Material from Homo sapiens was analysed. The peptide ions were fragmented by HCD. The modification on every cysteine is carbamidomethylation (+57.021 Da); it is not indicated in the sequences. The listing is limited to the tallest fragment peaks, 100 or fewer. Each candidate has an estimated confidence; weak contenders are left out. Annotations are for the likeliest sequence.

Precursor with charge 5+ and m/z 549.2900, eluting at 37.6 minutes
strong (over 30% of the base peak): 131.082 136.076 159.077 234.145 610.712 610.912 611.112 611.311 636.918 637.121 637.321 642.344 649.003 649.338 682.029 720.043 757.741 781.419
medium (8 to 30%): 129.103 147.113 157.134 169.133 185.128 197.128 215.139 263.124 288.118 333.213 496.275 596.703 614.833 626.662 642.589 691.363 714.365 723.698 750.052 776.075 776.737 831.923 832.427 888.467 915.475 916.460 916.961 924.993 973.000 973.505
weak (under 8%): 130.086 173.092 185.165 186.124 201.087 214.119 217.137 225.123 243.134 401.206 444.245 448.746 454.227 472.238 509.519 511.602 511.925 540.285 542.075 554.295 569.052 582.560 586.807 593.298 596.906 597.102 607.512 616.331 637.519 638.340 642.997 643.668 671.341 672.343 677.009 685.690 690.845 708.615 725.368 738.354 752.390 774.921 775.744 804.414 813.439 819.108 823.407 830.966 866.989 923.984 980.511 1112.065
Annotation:
  147.11 y1 +K
  234.15 y2 +S
  333.21 y3 +V
  496.28 y4 +Y
  611.31 y5 +D
  916.46 y15²⁺
  973.00 y16²⁺ +I
  649.00 y16³⁺
  682.03 y17³⁺ +V
  720.04 y18³⁺ +N
  757.74 y19³⁺ +L
  781.42 y20³⁺ +A
  819.11 y21³⁺ +L
  159.08 b2 +SA
  288.12 b3 +E
  401.21 b4 +L
  472.24 b5 +A
  129.10 y1-H2O
  130.09 y1-NH3
  593.30 y5-H2O
  454.23 b5-H2O
  131.08 a2
  444.25 a5
  136.08 immonium Y
  649.34 y16³⁺ iso1
  916.96 y15²⁺ iso1
  973.51 y16²⁺ iso1
Putative peptide: SAELALNVITKKRKGYEDDDYVSK (confident, 99%)
Modified residues: none; Elemental formula: C120H196N32O41; Calculated monoisotopic mass: 2741.4236 Da; Error: -3.6 ppm; Bond coverage: 13 of 23; Residues whose order the peaks leave open: S1-A2, T10-D19